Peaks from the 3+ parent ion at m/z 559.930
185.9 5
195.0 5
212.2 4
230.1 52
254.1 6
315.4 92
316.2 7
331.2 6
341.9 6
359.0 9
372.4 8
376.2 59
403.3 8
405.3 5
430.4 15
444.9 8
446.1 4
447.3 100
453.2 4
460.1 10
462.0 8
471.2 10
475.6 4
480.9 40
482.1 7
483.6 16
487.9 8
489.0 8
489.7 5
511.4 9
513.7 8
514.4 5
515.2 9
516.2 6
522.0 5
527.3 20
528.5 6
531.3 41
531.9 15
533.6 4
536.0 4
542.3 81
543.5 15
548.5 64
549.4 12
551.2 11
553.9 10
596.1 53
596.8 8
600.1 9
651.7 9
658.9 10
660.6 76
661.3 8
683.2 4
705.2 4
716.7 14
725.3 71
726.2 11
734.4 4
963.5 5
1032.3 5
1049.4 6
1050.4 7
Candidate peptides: {"DNEEETTDDPRK[TMT6plex]": 0.99}
Modifications: a TMT 6/10/11-plex tag on K12
Theoretical neutral mass: 1676.7692 Da
Matched intensity: 51%
Protein match: Cell division cycle 5-like protein (CDC5L, Q99459)
Interpreted peaks: {"315.4": "y3++", "660.6": "y9++", "725.3": "y10++", "376.2": "y1", "596.1": "y8++", "230.1": "b2", "531.3": "y7++", "480.9": "y6++", "483.6": "y10+++", "430.4": "y5++", "553.9": "p-H2O+++", "471.2": "b4-NH3", "460.1": "a4", "651.7": "b11++", "600.1": "b5-NH3", "359.0": "b3", "1049.4": "b9", "514.4": "y2-H2O", "1032.3": "b9-NH3"}

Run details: Sample organism: Homo sapiens. The sample: strain: SH-SY5Y; material: cell lysate; extract: streptavidin enrichment of probe-labelled proteins. The proteins were cleaved with trypsin. MS/MS on Orbitrap Fusion Lumos, fragmentation by CID. Expect fragment mass errors of up to 0.5 m/z.